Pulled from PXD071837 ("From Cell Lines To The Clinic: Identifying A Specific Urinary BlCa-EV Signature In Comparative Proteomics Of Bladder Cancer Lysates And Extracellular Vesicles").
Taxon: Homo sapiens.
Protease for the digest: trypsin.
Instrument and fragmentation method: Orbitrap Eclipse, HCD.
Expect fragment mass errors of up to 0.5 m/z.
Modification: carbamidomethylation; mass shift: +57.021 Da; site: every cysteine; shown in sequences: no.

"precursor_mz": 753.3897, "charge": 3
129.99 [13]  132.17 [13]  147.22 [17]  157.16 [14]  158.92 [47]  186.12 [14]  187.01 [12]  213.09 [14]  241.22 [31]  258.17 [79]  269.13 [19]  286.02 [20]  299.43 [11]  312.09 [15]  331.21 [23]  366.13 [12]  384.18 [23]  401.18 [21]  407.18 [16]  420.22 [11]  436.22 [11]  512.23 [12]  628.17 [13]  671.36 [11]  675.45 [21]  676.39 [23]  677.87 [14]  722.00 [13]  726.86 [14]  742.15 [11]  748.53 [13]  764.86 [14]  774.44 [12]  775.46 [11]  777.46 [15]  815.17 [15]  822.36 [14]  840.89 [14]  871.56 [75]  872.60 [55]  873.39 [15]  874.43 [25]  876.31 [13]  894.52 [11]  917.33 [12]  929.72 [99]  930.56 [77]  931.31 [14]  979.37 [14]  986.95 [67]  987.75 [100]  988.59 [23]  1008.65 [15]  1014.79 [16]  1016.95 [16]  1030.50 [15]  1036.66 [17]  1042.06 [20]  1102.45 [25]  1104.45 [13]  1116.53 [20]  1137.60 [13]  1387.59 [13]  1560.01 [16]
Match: WVDPNSPVLLEDPVLCALAK with a sodium ion in place of a proton (+21.982 Da); the site is not settled
Assignment confidence: 90%
Peak identities:
129.99 [13][?]  132.17 [13][?]  147.22 [17][y1]  157.16 [14][?]  158.92 [47][W immonium]  186.12 [14][?]  187.01 [12][?]  213.09 [14][?]  241.22 [31][?]  258.17 [79][a2]  269.13 [19][?]  286.02 [20][b2]  299.43 [11][?]  312.09 [15][?]  331.21 [23][y3]  366.13 [12][?]  384.18 [23][?]  401.18 [21][b3]  407.18 [16][?]  420.22 [11][?]  436.22 [11][?]  512.23 [12][?]  628.17 [13][?]  671.36 [11][a6]  675.45 [21][y6]  676.39 [23][?]  677.87 [14][?]  722.00 [13][?]  726.86 [14][?]  742.15 [11][?]  748.53 [13][?]  764.86 [14][?]  774.44 [12][y7]  775.46 [11][?]  777.46 [15][?]  815.17 [15][y15-H2O 2+]  822.36 [14][?]  840.89 [14][?]  871.56 [75][y8]  872.60 [55][?]  873.39 [15][?]  874.43 [25][?]  876.31 [13][?]  894.52 [11][?]  917.33 [12][?]  929.72 [99][y17 2+]  930.56 [77][?]  931.31 [14][?]  979.37 [14][?]  986.95 [67][y18 2+]  987.75 [100][?]  988.59 [23][?]  1008.65 [15][b9]  1014.79 [16][?]  1016.95 [16][?]  1030.50 [15][?]  1036.66 [17][y19 2+]  1042.06 [20][?]  1102.45 [25][?]  1104.45 [13][?]  1116.53 [20][?]  1137.60 [13][y10]  1387.59 [13][b12]  1560.01 [16][y14]